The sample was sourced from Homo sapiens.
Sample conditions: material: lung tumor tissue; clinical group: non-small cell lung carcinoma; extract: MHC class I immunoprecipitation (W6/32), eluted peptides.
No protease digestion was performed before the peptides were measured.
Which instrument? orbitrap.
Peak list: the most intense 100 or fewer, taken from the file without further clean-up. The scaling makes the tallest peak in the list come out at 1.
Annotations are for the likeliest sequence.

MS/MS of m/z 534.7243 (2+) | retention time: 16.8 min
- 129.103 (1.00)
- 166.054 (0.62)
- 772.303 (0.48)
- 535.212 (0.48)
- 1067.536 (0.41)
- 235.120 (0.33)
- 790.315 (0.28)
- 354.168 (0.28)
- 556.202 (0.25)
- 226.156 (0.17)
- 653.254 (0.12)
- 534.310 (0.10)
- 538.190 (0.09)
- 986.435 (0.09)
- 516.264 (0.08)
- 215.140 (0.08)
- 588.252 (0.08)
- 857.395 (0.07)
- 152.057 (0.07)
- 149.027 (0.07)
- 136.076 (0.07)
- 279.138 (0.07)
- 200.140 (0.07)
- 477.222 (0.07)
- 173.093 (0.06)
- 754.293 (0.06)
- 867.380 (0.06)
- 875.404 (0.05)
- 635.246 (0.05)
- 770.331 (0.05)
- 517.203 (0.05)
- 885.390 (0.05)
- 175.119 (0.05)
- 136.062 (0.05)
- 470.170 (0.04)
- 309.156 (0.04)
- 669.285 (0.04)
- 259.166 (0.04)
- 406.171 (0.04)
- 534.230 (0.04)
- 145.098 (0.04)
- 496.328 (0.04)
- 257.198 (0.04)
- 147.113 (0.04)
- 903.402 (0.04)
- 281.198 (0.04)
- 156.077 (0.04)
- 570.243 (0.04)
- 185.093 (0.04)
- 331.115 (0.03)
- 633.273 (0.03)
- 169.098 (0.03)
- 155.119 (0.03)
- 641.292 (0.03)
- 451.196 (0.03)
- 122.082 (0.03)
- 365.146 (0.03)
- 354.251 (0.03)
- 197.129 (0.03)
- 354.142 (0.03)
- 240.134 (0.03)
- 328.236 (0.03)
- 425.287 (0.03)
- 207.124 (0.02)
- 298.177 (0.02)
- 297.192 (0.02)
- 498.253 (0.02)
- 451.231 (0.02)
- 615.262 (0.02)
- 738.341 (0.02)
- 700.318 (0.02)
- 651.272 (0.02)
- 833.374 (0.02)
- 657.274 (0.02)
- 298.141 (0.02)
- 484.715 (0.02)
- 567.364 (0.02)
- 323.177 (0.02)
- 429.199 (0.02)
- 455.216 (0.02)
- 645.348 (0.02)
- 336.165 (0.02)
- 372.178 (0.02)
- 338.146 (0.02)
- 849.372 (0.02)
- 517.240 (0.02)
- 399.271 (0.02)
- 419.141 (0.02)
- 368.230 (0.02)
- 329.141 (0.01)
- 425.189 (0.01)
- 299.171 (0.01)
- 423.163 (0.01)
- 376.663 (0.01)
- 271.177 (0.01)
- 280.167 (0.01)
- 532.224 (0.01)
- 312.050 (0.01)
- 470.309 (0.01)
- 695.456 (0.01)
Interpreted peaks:
166.054 y1
279.138 y2
235.120 b2
372.178 b3
588.252 b5
338.146 b6++
790.315 b7
903.402 b8
215.140 y2-CH4SO
532.224 y5-CH4SO
633.273 y6-CH4SO
770.331 y7-CH4SO
354.168 b3-H2O
455.216 b4-H2O
570.243 b5-H2O
657.274 b6-H2O
329.141 b6-H2O++
772.303 b7-H2O
885.390 b8-H2O
207.124 a2
875.404 a8
336.165 internal PHT
354.142 internal HTD
419.141 internal TDSD
451.196 internal PHTD
653.254 internal PHTDSD
Sequence: HPHTDSDLM[Oxidation]
Confidence: secure
Alternatives: none found
Formula: C43H65N13O17S
Calculated monoisotopic mass: 1067.4342 Da
Mass error: -0.2 ppm
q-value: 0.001
Precursor neutral mass: 1067.434 Da
Order not shown by the fragments: H1-P2, T4-D5